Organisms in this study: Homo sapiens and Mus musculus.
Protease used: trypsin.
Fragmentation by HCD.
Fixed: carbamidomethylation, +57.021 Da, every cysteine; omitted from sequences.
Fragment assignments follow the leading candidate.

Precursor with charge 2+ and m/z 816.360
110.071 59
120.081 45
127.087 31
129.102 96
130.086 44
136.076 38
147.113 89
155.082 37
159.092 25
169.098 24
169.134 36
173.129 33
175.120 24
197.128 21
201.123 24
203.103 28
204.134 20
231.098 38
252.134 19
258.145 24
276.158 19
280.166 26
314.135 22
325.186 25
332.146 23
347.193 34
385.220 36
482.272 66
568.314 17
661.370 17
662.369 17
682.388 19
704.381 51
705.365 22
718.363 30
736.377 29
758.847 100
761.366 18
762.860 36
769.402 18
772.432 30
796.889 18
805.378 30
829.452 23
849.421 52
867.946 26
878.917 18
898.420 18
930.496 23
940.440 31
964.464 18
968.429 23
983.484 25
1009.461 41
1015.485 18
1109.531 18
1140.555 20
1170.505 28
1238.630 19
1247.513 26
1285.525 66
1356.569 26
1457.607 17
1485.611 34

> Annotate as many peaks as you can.
129.102 → y1-H2O
130.086 → y1-NH3
136.076 → immonium Y
147.113 → y1
159.092 → immonium W
201.123 → a2
258.145 → y2-H2O
276.158 → y2
347.193 → y3
385.220 → b3
482.272 → b4
758.847 → y11++
940.440 → a7
968.429 → b7
1170.505 → b8
1247.513 → y9
1285.525 → b9
1356.569 → b10
1457.607 → a11
1485.611 → b11

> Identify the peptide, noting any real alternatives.
1. DIRPYCYW(ox)DAEK (probable, 90%)

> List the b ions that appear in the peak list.
b3, b4, b7, b8, b9, b10 and b11.

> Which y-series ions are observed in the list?
y1, y2, y3, y9 and y11.